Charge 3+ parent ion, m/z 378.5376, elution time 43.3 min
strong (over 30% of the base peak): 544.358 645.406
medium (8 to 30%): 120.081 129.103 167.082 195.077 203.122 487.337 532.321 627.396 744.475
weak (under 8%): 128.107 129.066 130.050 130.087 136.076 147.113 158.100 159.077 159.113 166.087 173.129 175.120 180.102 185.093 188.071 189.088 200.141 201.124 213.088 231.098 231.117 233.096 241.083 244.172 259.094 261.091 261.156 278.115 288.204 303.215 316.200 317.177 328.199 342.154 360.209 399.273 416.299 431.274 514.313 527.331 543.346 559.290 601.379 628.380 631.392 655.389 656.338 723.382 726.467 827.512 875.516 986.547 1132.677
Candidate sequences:
  EEMVTGAKRL, probability 99%
Mass error: -0.1 ppm; Matched intensity: 65%; Bonds covered: 7 of 9; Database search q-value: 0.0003; From protein: E3 ubiquitin-protein ligase synoviolin (SYVN1, Q86TM6); Residues: 296-305; Organism: Homo sapiens; Residues the ladder does not order: R9-L10
Identified fragments: y2 288.20, y3 416.30, y4 487.34, y4 2+ 244.17, y5 544.36, y6 645.41, y7 744.48, y8 875.52, b2 259.09, y3-NH3 399.27, y3-NH3 2+ 200.14, y5-NH3 527.33, y6-H2O 627.40, y6-NH3 628.38, y7-H2O 726.47, y9-H2O 986.55, b2-H2O 241.08, a2 231.10, internal GA 129.07, internal TG 159.08, internal VT-CO 173.13, internal VT 201.12, internal MV-CO 203.12, internal MV 231.12, internal EM-CO 233.10, internal EM 261.09

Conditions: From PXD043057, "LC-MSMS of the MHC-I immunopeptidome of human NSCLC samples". The sample originates from Homo sapiens. The sample: material: lung tumor tissue; clinical group: non-small cell lung carcinoma; extract: MHC class I immunoprecipitation (W6/32), eluted peptides. The workflow contained no protease digestion step. Which instrument? orbitrap.